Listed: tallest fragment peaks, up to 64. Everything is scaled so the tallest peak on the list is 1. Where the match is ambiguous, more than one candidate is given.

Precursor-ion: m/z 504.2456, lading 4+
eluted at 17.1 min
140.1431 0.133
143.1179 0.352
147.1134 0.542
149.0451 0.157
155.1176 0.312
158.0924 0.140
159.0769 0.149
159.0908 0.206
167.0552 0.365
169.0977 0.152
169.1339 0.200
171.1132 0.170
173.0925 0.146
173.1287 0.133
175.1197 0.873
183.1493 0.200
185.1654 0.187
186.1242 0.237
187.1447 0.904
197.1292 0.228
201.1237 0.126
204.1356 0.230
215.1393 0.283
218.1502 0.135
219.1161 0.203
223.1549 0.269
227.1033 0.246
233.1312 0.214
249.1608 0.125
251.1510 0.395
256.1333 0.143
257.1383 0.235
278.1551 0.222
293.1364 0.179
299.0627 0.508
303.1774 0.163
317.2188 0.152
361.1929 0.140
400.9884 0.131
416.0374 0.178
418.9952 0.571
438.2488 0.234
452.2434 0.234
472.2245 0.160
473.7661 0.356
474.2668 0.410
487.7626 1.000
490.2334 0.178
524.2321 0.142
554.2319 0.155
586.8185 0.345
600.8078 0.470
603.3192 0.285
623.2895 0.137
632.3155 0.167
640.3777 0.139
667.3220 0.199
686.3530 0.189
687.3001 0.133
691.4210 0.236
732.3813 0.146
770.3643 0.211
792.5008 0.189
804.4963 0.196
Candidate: RLREQGYAPEM(+15.99)IEM(+15.99)MK 80%; RLREQGYAPEM(+15.99)IEMM(+15.99)K 10%
Labelled peaks under the best match: y1 147.1134 | y2 278.1551 | y3-64 361.1929 | b7^2 452.2434 | b8^2 487.7626 | y4-64 490.2334 | y4 554.2319 | b10^2 600.8078 | y5-64 603.3192 | b15^3 623.2895 | y5 667.3220

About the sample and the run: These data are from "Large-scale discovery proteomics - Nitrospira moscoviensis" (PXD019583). Sample source (organism): Nitrospira moscoviensis. Sample details: strain: M-1; genome: NZ_CP011801.1; material: cells; medium: NOB mineral salts medium with nitrite; setting: membrane bioreactor, steady state; extract: membrane protein fraction (DDM solubilised). Protease used: trypsin. Instrument for these spectra: Q Exactive.